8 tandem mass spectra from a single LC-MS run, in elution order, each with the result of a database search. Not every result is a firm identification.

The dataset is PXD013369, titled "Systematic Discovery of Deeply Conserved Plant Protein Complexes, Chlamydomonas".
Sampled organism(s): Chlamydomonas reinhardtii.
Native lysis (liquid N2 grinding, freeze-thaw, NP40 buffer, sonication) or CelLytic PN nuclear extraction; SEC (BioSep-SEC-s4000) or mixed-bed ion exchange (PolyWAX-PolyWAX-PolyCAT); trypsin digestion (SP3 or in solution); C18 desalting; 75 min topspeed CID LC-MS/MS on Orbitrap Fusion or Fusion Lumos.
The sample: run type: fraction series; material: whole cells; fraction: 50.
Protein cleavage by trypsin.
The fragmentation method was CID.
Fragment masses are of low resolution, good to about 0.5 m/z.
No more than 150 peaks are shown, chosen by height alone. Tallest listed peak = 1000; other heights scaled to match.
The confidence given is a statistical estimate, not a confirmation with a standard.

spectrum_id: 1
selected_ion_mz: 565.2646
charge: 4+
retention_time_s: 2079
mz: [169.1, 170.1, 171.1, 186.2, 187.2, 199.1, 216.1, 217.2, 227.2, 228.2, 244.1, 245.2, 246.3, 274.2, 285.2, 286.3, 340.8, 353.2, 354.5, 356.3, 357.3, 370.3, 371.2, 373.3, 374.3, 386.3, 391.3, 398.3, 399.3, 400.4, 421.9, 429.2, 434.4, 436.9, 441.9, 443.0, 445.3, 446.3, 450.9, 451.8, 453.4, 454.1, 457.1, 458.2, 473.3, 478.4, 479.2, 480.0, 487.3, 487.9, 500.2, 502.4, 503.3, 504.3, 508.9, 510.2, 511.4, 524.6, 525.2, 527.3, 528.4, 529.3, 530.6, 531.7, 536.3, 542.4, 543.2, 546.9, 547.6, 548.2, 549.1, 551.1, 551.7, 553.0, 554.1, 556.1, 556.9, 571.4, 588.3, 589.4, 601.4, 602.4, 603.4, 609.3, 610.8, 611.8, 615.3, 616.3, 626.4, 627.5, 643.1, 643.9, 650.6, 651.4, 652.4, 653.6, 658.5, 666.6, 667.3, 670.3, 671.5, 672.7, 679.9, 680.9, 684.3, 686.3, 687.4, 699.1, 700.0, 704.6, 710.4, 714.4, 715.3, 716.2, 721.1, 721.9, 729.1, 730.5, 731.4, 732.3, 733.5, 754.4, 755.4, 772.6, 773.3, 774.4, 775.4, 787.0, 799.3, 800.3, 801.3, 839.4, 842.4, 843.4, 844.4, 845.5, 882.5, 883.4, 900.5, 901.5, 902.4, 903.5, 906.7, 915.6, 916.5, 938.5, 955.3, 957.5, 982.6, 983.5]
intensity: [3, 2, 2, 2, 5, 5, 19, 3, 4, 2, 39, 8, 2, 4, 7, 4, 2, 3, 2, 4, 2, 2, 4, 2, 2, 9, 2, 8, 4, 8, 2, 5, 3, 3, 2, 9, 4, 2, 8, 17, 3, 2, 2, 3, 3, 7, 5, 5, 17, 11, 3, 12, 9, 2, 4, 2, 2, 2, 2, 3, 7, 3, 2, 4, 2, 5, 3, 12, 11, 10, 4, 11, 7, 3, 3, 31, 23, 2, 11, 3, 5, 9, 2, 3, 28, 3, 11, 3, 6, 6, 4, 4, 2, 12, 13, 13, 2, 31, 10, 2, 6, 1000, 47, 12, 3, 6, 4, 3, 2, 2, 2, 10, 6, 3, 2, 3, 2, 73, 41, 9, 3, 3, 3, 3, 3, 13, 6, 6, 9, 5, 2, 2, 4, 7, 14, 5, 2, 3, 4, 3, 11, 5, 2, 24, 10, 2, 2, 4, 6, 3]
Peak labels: 679.9 y12++; 730.5 y13++; 915.6 y16++; 610.8 y16+++; 672.7 y18+++; 244.1 b2
Leading candidate: GWGKPC(+57.02)ITGC(+57.02)ADLQVDEHSK - 90%
PTMs: carbamidomethylation on C6 and carbamidomethylation on C10
Explained intensity: 59%
Protein's organism: Chlamydomonas reinhardtii
Precursor neutral mass: 2257.029 Da
Order not shown by the fragments: G1-W2, G3-K4, P5-I7, G9-K20

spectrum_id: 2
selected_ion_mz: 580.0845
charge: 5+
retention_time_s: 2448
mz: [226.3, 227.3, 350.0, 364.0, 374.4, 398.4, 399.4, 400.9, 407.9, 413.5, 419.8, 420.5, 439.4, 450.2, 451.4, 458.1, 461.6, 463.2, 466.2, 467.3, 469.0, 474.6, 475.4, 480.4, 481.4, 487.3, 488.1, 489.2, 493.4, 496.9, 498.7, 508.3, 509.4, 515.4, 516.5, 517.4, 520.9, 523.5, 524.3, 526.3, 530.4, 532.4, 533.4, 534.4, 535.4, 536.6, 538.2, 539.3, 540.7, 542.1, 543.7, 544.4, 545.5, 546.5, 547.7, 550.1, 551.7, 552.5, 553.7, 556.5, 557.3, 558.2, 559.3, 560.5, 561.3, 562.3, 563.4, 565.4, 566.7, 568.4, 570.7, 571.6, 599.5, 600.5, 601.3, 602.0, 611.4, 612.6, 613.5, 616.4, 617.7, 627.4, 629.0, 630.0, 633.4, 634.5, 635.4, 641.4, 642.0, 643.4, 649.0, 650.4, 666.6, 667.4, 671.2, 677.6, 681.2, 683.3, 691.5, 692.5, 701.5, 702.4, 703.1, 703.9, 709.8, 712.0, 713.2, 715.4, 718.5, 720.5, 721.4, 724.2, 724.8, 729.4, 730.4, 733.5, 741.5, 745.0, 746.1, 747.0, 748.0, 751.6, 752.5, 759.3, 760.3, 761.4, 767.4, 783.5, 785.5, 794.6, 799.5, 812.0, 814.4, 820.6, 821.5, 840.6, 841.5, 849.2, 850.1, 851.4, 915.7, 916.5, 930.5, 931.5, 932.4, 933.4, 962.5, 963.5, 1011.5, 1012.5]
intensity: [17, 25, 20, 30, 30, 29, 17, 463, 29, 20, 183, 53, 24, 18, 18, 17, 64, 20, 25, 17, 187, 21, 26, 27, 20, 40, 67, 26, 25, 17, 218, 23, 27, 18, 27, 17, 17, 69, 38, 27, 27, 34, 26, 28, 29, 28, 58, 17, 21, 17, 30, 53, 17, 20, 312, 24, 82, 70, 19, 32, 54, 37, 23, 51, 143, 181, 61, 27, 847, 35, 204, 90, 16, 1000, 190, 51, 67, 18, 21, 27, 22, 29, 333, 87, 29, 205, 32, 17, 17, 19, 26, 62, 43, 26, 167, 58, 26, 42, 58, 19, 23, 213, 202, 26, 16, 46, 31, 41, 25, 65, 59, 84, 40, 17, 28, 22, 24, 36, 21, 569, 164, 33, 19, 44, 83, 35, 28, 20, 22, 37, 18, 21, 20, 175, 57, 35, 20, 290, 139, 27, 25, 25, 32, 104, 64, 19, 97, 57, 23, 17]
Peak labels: 715.4 y6; 600.5 y11++; 629.0 y12++; 702.4 y13++; 724.2 y19+++; 627.4 b7; 634.5 b12++; 747.0 b14++; 820.6 b15++; 547.7 b15+++; 849.2 b16++; 566.7 b16+++; 551.7 y10++ or b11-H2O++
Leading candidate: SKPISGGVPHC(+57.02)FPQFGPGAMQQHGFAR picked at isotope +1 - 98%
PTMs: carbamidomethylation on C11
Explained intensity: 39%
Precursor neutral mass: 2895.386 Da (M+1 peak)
Order not shown by the fragments: S1-G7, P9-F12, P13-Q14, P17-Q21, Q22-R27

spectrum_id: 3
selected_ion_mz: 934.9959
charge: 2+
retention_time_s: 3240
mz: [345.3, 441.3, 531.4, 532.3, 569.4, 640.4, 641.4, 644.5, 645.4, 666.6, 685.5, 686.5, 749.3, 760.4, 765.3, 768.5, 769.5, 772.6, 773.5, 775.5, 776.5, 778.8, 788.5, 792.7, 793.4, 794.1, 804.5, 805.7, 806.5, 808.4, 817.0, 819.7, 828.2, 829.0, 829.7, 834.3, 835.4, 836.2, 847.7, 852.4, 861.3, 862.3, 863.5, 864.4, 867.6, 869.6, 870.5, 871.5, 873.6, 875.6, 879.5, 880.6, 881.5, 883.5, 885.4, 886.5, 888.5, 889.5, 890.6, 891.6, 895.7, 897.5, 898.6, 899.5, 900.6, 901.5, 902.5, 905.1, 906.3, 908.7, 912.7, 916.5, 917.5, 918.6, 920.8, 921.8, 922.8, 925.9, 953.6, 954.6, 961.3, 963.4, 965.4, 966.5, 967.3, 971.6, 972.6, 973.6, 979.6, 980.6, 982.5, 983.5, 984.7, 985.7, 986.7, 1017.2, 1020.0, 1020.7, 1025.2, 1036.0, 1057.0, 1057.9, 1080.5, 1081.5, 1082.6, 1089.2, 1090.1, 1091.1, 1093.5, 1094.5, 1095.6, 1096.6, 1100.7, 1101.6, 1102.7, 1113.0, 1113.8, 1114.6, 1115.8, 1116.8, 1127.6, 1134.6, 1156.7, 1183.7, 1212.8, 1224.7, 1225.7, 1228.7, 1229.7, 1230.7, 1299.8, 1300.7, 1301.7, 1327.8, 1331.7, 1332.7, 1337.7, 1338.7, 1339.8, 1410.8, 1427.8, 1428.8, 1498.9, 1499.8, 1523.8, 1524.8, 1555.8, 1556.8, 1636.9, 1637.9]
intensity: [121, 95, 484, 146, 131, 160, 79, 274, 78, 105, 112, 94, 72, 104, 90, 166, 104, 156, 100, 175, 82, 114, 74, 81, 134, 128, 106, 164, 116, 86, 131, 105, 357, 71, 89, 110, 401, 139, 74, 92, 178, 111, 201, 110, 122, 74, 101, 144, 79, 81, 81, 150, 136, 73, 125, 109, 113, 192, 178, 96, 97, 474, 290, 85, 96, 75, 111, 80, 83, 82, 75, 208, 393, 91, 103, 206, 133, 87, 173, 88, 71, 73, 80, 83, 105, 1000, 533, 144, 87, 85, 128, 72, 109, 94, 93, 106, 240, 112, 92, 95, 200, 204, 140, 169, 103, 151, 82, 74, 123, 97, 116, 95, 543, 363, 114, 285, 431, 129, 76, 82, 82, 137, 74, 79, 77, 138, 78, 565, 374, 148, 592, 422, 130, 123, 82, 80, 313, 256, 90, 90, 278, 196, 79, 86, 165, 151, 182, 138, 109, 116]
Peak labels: 345.3 y3; 531.4 y4; 644.5 y5; 775.5 y6; 971.6 y8; 1100.7 y9; 1228.7 y10; 1299.8 y11; 1427.8 y12; 1498.9 y13; 1555.8 y14; 828.2 y15++; 863.5 y16++; 441.3 b6; 569.4 b7; 640.4 b8; 768.5 b9; 897.5 b10; 1224.7 b13; 1337.7 b14; 1523.8 b15; 1636.9 b16; 953.6 y8-H2O; 1410.8 y12-NH3; 879.5 b10-H2O; 869.6 a10; 532.3 y4 iso1; 641.4 b8 iso1; 645.4 y5 iso1; 769.5 b9 iso1; 776.5 y6 iso1; 898.6 b10 iso1; 972.6 y8 iso1; 1101.6 y9 iso1; 1225.7 b13 iso1; 1229.7 y10 iso1; 1300.7 y11 iso1; 1338.7 b14 iso1; 1428.8 y12 iso1; 1499.8 y13 iso1; 1524.8 b15 iso1; 1556.8 y14 iso1
Leading candidate: AAAVGAQAQEPVMLWLGR picked at isotope +1 - 99%
PTMs: none
Explained intensity: 44%
Protein's organism: Chlamydomonas reinhardtii
Precursor neutral mass: 1867.977 Da (M+1 peak)
Order not shown by the fragments: P11-V12, G17-R18

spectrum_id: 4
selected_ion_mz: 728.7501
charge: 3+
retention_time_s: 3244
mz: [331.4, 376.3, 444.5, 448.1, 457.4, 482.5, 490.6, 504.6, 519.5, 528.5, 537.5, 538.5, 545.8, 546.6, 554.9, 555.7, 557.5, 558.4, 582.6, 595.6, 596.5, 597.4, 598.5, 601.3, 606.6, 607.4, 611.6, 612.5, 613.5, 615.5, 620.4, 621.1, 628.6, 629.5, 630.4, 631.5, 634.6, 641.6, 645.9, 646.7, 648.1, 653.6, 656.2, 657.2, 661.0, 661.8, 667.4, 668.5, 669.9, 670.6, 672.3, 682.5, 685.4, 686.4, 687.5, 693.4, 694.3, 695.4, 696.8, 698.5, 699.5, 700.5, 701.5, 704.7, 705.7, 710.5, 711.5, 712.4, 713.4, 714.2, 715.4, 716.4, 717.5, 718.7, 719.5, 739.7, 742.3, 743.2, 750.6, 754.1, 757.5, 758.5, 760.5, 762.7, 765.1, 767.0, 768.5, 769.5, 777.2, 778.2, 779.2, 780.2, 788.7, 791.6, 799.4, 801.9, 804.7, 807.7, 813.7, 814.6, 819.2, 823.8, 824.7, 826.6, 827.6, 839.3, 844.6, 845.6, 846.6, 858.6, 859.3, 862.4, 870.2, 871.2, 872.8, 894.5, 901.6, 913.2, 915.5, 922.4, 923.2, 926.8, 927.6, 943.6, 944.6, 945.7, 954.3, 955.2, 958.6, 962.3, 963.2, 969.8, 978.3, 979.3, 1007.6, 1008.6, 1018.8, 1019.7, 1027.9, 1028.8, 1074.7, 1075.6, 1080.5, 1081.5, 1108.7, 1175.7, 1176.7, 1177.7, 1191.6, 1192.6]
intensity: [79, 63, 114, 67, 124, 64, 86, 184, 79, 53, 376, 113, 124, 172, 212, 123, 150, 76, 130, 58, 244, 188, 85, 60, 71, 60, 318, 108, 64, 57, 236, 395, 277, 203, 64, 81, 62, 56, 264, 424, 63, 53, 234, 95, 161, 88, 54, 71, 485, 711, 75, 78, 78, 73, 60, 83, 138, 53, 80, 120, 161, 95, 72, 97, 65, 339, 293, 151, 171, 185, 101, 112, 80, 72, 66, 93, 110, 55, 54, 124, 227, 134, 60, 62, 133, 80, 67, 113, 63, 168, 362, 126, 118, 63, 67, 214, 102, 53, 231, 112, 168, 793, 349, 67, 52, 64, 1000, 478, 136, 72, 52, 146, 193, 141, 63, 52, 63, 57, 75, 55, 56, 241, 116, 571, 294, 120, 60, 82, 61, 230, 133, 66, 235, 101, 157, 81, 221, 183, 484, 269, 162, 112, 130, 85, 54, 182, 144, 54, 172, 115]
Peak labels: 331.4 y3; 444.5 y4; 557.5 y5; 628.6 y6; 757.5 y7; 844.6 y8; 943.6 y9; 1074.7 y10; 1175.7 y11; 823.8 y15++; 978.3 y18++; 1027.9 y19++; 537.5 b5; 634.6 b6; 894.5 b8; 1007.6 b9; 504.6 b9++; 1108.7 b10; 554.9 b10++; 620.4 b11++; 669.9 b12++; 778.2 b14++; 813.7 b15++; 870.2 b16++; 962.3 b18++; 826.6 y8-H2O; 611.6 b11-H2O++ or y6-NH3; 713.4 b13++ or b7-H2O; 1018.8 b19++ or y19-H2O++; 538.5 b5 iso1; 758.5 y7 iso1; 845.6 y8 iso1; 944.6 y9 iso1; 1008.6 b9 iso1; 1075.6 y10 iso1; 1176.7 y11 iso1
Leading candidate: KVATHPPYITMVSEAILALK picked at isotope +2 - 99%
PTMs: none
Explained intensity: 40%
Protein's organism: Chlamydomonas reinhardtii
Precursor neutral mass: 2183.228 Da (M+2 peak)
Order not shown by the fragments: A3-H5, P7-Y8, L19-K20

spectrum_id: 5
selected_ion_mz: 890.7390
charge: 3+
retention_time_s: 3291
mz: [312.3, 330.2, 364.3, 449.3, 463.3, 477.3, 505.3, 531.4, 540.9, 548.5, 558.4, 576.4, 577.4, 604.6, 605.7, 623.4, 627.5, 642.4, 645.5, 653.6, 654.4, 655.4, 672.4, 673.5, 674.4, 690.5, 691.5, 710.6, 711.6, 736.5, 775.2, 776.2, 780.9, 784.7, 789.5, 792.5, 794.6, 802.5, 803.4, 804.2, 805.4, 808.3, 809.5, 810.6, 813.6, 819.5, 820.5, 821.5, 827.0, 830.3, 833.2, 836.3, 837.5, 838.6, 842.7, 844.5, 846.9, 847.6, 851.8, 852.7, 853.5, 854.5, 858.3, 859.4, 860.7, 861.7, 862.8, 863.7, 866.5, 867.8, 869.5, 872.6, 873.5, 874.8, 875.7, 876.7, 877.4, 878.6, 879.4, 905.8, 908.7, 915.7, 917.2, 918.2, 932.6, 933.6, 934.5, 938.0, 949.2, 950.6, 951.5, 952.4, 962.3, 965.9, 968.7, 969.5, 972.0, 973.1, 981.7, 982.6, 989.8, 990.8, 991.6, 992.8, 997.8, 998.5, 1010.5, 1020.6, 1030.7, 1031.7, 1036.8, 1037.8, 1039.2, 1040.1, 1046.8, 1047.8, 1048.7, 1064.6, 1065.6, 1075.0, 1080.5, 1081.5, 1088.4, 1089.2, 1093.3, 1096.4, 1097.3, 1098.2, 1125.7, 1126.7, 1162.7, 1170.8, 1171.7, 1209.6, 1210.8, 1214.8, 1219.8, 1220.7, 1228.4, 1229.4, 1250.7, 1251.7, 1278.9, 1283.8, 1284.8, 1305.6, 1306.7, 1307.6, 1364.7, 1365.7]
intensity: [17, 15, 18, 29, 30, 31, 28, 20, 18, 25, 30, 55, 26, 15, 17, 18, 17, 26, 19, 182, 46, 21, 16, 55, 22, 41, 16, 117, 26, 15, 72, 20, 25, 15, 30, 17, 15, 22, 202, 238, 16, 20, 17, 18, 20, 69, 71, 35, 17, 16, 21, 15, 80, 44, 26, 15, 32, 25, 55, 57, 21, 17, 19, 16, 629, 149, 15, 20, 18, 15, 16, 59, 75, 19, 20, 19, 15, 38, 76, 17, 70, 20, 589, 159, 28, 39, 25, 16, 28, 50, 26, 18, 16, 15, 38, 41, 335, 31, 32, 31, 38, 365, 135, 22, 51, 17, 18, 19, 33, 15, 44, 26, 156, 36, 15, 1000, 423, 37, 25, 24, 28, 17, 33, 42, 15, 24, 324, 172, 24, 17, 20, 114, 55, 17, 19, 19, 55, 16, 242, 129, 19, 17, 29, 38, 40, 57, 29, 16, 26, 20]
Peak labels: 505.3 y4; 642.4 y5; 1080.5 y8; 1305.6 y11; 653.6 y11++; 710.6 y12++; 803.4 y14++; 860.7 y15++; 917.2 y16++; 990.8 y17++; 1047.8 y18++; 1097.3 y19++; 1170.8 y20++; 1228.4 y21++; 477.3 b4; 837.5 b7; 950.6 b8; 1039.2 y18-H2O++; 838.6 b7 iso1; 951.5 b8 iso1; 1081.5 y8 iso1; 1306.7 y11 iso1
Leading candidate: LTDFVNFLN(+0.98)GENPGAC(+57.02)MFHAQMR - 70% / LTDFVNFLNGEN(+0.98)PGAC(+57.02)MFHAQMR - 15%
Protein's organism: Chlamydomonas reinhardtii
Precursor neutral mass: 2669.195 Da

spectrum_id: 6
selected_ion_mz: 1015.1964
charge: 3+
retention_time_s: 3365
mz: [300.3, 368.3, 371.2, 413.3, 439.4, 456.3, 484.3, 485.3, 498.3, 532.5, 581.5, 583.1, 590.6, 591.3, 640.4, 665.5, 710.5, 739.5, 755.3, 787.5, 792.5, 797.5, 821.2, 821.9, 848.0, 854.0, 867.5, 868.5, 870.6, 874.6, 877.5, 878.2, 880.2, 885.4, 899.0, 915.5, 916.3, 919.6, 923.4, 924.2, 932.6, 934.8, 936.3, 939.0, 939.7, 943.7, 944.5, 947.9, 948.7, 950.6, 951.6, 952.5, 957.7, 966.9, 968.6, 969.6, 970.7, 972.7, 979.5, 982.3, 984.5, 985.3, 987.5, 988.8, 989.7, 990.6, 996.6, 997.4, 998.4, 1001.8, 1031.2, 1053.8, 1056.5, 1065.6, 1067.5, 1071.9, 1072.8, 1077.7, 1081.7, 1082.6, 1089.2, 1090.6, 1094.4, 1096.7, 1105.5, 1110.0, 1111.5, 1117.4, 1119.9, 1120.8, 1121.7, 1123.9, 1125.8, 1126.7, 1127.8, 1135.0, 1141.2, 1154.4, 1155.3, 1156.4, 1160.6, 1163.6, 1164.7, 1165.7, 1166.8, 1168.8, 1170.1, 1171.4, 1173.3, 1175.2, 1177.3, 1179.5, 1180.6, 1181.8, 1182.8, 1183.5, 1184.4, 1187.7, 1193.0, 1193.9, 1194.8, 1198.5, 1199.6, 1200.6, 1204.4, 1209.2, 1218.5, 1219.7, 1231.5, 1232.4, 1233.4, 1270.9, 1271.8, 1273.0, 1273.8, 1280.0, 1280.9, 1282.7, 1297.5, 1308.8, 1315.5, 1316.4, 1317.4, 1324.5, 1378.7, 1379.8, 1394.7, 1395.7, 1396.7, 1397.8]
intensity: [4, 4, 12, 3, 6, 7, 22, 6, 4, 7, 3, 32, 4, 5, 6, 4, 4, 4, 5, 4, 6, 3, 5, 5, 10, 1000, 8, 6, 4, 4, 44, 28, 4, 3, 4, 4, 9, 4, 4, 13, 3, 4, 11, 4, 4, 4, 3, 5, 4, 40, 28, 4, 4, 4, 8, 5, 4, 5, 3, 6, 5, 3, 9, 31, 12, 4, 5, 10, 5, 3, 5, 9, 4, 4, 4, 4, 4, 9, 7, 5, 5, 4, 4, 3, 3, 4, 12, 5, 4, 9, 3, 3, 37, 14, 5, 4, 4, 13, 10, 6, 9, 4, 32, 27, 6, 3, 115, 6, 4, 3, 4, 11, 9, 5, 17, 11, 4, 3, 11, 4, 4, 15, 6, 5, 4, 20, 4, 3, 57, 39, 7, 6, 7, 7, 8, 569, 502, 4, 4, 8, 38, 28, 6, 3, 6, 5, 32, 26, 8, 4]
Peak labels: 1164.7 y10; 583.1 y10++; 1125.8 y20++; 1231.5 y23++; 1280.0 y24++; 1315.5 y25++; 877.5 y25+++; 484.3 b5; 988.8 b11; 950.6 y8-H2O; 485.3 b5 iso1; 989.7 b11 iso1; 1165.7 y10 iso1
Leading candidate: LDALAPPGGPVC(+57.02)PATFVVDPVTGAQLWHR picked at isotope +2 - 75% / LDALAPPGGPVC(+57.02)PATFVVDPVTGAQ(+0.98)LWHR picked at isotope +1 - 10%
Deamidation and a 13C precursor both add about 1 Da.
Protein's organism: Chlamydomonas reinhardtii
Precursor neutral mass: 3042.567 Da (M+2 peak)

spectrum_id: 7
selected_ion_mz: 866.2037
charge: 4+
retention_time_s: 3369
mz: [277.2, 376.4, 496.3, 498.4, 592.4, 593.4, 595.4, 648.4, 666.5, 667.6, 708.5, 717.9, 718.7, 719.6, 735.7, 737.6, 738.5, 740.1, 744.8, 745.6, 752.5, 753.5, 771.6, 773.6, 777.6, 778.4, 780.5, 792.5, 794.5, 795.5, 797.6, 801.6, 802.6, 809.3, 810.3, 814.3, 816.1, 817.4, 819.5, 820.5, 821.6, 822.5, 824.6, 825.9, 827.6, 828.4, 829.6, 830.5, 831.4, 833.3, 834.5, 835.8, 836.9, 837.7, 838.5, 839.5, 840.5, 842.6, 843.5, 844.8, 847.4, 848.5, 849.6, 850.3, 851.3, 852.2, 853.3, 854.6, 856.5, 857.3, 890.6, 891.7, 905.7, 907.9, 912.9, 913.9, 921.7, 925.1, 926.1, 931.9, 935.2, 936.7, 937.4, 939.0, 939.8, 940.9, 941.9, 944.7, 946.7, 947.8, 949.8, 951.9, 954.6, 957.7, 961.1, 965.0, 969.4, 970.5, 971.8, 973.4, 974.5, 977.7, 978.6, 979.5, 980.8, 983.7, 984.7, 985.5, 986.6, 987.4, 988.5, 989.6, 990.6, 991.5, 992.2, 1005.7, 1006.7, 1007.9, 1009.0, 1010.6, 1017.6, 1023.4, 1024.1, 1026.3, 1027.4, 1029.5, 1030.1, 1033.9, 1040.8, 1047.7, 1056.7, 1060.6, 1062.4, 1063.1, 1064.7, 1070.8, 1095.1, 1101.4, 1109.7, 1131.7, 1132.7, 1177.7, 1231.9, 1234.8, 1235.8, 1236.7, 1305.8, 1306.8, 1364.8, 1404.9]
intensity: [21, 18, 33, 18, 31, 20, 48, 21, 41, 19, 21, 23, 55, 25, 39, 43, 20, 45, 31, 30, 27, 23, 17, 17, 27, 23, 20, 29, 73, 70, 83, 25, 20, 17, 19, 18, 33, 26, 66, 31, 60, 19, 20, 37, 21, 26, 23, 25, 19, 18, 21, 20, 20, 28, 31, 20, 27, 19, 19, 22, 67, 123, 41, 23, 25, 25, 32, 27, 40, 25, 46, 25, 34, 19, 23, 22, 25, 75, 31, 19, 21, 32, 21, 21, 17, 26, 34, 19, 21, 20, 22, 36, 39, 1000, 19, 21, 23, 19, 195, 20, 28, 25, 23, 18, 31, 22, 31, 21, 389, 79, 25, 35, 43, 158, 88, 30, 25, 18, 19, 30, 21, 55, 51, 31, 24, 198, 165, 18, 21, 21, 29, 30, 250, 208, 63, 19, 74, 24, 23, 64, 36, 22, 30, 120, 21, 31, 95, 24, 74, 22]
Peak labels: 819.5 y7; 890.6 y8; 989.6 y9; 1060.6 y10; 1131.7 y11; 848.5 y17++; 986.6 y29+++; 1029.5 y30+++; 277.2 b2; 592.4 b5; 820.5 y7 iso1; 891.7 y8 iso1; 1132.7 y11 iso1
Leading candidate: YLVESPPNVC(+57.02)TPSHLAATAAHIAAVAPEVFSLK picked at isotope +1 - 98%
PTMs: carbamidomethylation on C10
Explained intensity: 15%
Protein's organism: Chlamydomonas reinhardtii
Precursor neutral mass: 3460.786 Da (M+1 peak)
Order not shown by the fragments: Y1-L2, P6-A16, A17-I22, P27-K33

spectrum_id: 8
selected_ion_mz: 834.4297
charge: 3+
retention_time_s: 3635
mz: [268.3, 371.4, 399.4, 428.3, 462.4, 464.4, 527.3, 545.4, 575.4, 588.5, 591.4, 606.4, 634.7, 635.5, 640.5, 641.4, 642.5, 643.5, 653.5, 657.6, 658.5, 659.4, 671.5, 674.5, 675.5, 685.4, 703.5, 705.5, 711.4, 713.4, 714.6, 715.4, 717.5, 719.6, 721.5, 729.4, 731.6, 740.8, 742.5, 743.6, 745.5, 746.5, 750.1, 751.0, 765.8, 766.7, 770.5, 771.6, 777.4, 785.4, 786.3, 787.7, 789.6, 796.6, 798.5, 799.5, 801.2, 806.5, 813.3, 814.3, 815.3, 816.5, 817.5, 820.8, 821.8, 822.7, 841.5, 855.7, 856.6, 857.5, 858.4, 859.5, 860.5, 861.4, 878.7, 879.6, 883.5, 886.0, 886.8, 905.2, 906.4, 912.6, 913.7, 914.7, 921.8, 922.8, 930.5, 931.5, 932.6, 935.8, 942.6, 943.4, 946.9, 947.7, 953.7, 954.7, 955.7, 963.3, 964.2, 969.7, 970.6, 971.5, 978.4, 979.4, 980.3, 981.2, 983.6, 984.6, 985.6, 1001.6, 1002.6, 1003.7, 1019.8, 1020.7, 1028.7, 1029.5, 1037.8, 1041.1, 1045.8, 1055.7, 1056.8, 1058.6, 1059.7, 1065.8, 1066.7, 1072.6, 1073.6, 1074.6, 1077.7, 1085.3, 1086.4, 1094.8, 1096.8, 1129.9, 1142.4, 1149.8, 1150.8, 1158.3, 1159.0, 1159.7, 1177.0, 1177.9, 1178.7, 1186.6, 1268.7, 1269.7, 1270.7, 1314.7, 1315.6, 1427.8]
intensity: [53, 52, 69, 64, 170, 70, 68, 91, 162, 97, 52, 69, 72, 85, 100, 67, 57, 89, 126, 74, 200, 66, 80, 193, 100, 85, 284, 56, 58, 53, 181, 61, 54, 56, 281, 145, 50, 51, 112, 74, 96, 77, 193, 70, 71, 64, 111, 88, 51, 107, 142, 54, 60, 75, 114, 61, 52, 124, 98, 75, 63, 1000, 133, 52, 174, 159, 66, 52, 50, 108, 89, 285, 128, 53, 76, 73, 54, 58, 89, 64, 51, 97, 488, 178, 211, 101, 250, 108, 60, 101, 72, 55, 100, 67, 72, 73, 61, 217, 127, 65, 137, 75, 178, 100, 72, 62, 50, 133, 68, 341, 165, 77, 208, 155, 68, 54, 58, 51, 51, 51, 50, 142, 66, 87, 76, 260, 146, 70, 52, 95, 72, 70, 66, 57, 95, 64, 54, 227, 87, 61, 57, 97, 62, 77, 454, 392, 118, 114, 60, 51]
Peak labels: 462.4 y4; 575.4 y5; 674.5 y6; 745.5 y7; 859.5 y8; 930.5 y9; 1001.6 y10; 1072.6 y11; 921.8 y18++; 978.4 y19++; 1085.3 y21++; 1142.4 y22++; 545.4 b5; 658.5 b6; 729.4 b7; 857.5 b8; 970.6 b9; 1186.6 b11; 1314.7 b12; 1427.8 b13; 714.6 b13++; 750.1 b14++; 785.4 b15++; 913.7 b18++; 963.3 b19++; 1019.8 b20++; 984.6 y10-NH3; 527.3 b5-H2O; 640.5 b6-H2O; 711.4 b7-H2O; 912.6 y9-H2O or y18-H2O++; 659.4 b6 iso1; 675.5 y6 iso1; 860.5 y8 iso1; 931.5 y9 iso1; 971.5 b9 iso1; 985.6 y10-NH3 iso1; 1002.6 y10 iso1; 1073.6 y11 iso1; 1315.6 b12 iso1
Leading candidate: ESNDVIAQLDTQIAAANAVLDEAK picked at isotope +2 - 90% / ESNDVIAQLDTQIAAAN(+0.98)AVLDEAK picked at isotope +1 - 5%
Deamidation and a 13C precursor both add about 1 Da.
PTMs: none
Explained intensity: 36%
Protein's organism: Chlamydomonas reinhardtii
Precursor neutral mass: 2500.267 Da (M+2 peak)
Order not shown by the fragments: E1-S2, D4-V5, D10-T11, D21-K24